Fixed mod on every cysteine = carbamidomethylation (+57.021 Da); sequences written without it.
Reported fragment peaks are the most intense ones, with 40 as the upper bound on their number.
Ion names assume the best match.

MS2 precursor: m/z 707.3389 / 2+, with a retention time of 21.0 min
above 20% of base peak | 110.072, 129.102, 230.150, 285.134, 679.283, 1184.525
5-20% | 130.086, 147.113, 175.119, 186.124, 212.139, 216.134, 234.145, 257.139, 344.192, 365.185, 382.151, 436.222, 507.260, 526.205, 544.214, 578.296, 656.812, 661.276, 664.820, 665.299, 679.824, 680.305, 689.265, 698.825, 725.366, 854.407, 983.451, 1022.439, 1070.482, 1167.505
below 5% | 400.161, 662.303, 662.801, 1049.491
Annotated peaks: y1-H2O at 129.102; y1-NH3 at 130.086; y1 at 147.113; b2-H2O at 212.139; y2-H2O at 216.134; b2 at 230.150; y2 at 234.145; b3 at 344.192; y3 at 365.185; y4 at 436.222; y5 at 507.260; y6 at 578.296; y12++ at 656.812; precursor-NH3++ at 698.825; y7 at 725.366; y8 at 854.407; y9 at 983.451; b10 at 1049.491; y10 at 1070.482; y11-NH3 at 1167.505; y11 at 1184.525
Call: TKNSEEFAAAMSK
Confidence in the match: firm
Lower-ranked matches: nothing close
PTMs: none
Elemental formula: C59H96N16O22S
Cleavages seen: 12 of 12
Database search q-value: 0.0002
Residues the ladder does not order: none

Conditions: Protease: trypsin. The mass spectrometer used for acquisition was Q Exactive HF-X.